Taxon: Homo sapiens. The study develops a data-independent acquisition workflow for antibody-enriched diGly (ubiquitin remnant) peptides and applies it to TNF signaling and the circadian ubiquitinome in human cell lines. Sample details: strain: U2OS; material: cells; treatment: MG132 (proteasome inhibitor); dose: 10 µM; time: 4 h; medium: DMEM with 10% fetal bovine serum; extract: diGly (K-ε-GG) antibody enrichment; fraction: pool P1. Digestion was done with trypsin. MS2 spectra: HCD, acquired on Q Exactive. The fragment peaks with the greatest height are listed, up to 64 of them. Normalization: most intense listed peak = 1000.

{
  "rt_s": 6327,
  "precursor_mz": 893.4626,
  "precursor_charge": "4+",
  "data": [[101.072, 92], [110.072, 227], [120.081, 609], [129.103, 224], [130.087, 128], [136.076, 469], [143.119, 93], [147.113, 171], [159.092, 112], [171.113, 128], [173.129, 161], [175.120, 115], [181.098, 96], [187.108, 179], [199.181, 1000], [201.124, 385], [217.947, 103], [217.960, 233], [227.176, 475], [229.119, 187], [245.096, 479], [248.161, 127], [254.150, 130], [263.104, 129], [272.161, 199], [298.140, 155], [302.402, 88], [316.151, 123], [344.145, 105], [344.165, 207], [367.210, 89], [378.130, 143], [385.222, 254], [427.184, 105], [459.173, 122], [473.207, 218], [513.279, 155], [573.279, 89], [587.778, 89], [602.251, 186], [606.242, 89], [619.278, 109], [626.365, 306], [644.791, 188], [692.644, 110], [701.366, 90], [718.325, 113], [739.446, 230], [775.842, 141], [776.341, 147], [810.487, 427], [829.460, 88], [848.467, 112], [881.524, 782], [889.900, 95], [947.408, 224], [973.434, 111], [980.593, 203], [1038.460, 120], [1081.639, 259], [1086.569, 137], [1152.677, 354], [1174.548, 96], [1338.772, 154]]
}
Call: ILPM[+15.9949]VEEK[+114.0429]ESLDFDVEDISVATVAAILQHTK (confidence 0.99)
Intensity explained: 75%
Cleavages seen: 15 of 30
Order taken from the database: P3-L11, D12-V15, E16-I18, S19-V20
Fragment annotation: 101.07 Imm-Q, 110.07 Imm-H, 120.08 Imm-F, 129.10 y1-H2O, 130.09 y1-NH3, 143.12 internal-VA-CO, 147.11 y1, 171.11 internal-VA, 173.13 internal-SL-CO, 187.11 internal-SV, 199.18 a2, 201.12 internal-SL, 227.18 b2, 229.12 internal-VE, 245.10 internal-PM[+15.9949], 248.16 y2, 254.15 internal-VAT-H2O, 263.10 internal-DF, 272.16 internal-VAT, 298.14 internal-SLD-H2O, 316.15 internal-SLD, 344.15 internal-DVE, 344.17 internal-PM[+15.9949]V, 367.21 y3-H2O, 378.13 internal-DFD, 385.22 y3, 459.17 internal-DVED, 473.21 internal-PM[+15.9949]VE, 513.28 y4, 602.25 internal-PM[+15.9949]VEE, 626.37 y5, 739.45 y6, 810.49 y7, 848.47 y16++, 881.52 y8, 980.59 y9, 1081.64 y10, 1086.57 y20++, 1152.68 y11, 1338.77 y13